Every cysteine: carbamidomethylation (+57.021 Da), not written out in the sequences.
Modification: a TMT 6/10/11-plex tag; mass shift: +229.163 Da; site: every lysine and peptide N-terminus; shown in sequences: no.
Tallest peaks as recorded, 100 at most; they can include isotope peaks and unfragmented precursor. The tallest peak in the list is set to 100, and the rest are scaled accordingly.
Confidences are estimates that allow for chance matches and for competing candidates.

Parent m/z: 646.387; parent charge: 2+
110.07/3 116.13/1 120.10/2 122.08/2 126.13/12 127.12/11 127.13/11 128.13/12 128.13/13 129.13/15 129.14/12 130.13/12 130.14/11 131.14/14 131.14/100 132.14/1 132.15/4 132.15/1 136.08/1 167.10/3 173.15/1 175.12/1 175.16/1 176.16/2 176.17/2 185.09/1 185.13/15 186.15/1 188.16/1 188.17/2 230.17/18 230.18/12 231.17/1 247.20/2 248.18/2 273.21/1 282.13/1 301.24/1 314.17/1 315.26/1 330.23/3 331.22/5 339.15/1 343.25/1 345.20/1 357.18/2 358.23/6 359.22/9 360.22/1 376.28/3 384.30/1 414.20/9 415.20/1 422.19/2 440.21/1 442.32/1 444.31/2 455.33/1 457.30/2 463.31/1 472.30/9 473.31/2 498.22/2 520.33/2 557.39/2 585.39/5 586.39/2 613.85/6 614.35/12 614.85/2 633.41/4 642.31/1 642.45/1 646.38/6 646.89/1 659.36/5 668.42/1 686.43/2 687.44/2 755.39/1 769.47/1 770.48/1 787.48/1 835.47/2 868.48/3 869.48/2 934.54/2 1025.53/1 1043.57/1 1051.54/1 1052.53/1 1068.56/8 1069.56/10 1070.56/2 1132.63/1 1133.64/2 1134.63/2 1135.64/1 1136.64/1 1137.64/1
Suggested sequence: QVSDLGSK [0.90]
Elemental formula: C50[13C]8H100N12[15N]2O18; Matched intensity: 60%; Protein match: Transforming acidic coiled-coil-containing protein 2 (TACC2, O95359); Position in protein: 471-478; Precursor neutral mass: 1290.759 Da; Residues the ladder does not order: S3-D4
Peaks accounted for:
126.13 reporter
127.12 reporter
127.13 reporter
128.13 reporter
128.13 reporter
129.13 reporter
129.14 reporter
130.13 reporter
130.14 reporter
131.14 reporter
131.14 reporter
132.14 reporter M+1
132.15 reporter M+1
230.17 cleaved tag
231.17 cleaved tag M+1
330.23 a_1
358.23 b_1
376.28 y_1
457.30 b_2
463.31 y_2
520.33 y_3
633.41 y_4
646.38 p++
646.89 p++ M+1
659.36 b_4
835.47 y_6
934.54 y_7

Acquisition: The biological material was derived from Homo sapiens. Experimental condition: run type: fraction series; material: cells; fraction: 4. Protease for the digest: trypsin. Instrument used: Q Exactive HF. Fragmentation used: HCD.